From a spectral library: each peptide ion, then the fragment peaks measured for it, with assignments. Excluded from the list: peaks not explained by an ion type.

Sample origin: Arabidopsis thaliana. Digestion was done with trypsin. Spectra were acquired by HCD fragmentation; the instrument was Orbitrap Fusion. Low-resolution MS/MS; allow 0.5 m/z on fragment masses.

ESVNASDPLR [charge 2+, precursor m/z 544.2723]
```text
217.12 ... 15% [b2]
298.16 ... 17% [b3-H2O]
385.35 ... 100% [y3]
386.39 ... 30% [y3 M+1]
412.24 ... 9% [b4-H2O]
430.21 ... 3% [b4]
483.41 ... 16% [y4-NH3 or b5-H2O]
500.39 ... 27% [y4]
587.42 ... 76% [y5]
588.40 ... 19% [b6]
640.48 ... 3% [y6-H2O]
658.51 ... 62% [y6]
659.39 ... 18% [y6 M+1]
755.55 ... 26% [y7-NH3]
756.56 ... 9% [y7-NH3 M+1]
772.56 ... 98% [y7]
773.61 ... 42% [y7 M+1]
871.60 ... 24% [y8]
872.67 ... 7% [y8 M+1]
958.66 ... 4% [y9]
959.85 ... 3% [y9 M+1]
```
Probability: 99%

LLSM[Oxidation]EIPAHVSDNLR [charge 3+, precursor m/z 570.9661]
```text
227.13 ... 15% [b2]
421.06 ... 17% [y7++]
466.86 ... 8% [y12+++]
505.07 ... 71% [y9++ or b9++]
517.33 ... 3% [y4]
561.76 ... 26% [y10++]
604.59 ... 35% [y5]
605.65 ... 6% [y5 M+1]
626.30 ... 13% [y11++]
699.73 ... 25% [y12++]
703.46 ... 19% [y6 or b6]
743.04 ... 34% [y13++]
800.59 ... 5% [b7]
840.66 ... 12% [y7]
841.55 ... 3% [y7 M+1]
1008.77 ... 100% [y9 or b9]
1121.79 ... 4% [y10]
1250.91 ... 3% [y11]
1251.94 ... 3% [y11 M+1]
```
Probability: 99%

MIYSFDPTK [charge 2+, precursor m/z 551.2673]
```text
217.17 ... 100% [a2]
245.16 ... 70% [b2]
248.26 ... 7% [y2]
327.30 ... 9% [y3-H2O]
345.33 ... 49% [y3]
443.31 ... 5% [y4-NH3]
460.38 ... 10% [y4]
589.41 ... 5% [y5-H2O]
607.46 ... 7% [y5]
608.28 ... 4% [y5 M+1]
676.44 ... 4% [y6-H2O]
694.51 ... 26% [y6]
695.39 ... 10% [y6 M+1]
857.61 ... 87% [y7]
858.77 ... 50% [y7 M+1]
970.63 ... 12% [y8]
971.66 ... 8% [y8 M+1]
```
Probability: 99%